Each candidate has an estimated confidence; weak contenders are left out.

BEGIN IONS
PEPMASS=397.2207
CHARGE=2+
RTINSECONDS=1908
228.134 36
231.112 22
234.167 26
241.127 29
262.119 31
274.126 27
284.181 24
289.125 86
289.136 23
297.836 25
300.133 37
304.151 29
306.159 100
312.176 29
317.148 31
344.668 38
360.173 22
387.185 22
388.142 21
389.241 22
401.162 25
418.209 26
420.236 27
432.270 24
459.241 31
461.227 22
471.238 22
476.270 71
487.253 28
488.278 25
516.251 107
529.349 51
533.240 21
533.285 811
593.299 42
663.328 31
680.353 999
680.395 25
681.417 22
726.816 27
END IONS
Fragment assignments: 228.134: int. GGI; 262.119: int. FGG; 289.136: y2-NH3; 306.159: y2; 459.241: y4-NH3; 533.285: y5; 663.328: y6-NH3; 680.353: y6
Peptide candidates: {"IFGGIMR": "almost certain, 99%"}
Calculated mass: 792.4316 Da; Mass error: -6.0 ppm; Bonds covered: 3 of 6; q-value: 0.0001; Protein's organism: Caulobacter vibrioides; Order not fixed by the main ion series: G3-I5, M6-R7

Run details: The analysed material came from Caulobacter vibrioides NA1000. Sample conditions: strain: NA1000; medium: PYE. Digestion enzyme: trypsin. The measurements were made on timsTOF Pro.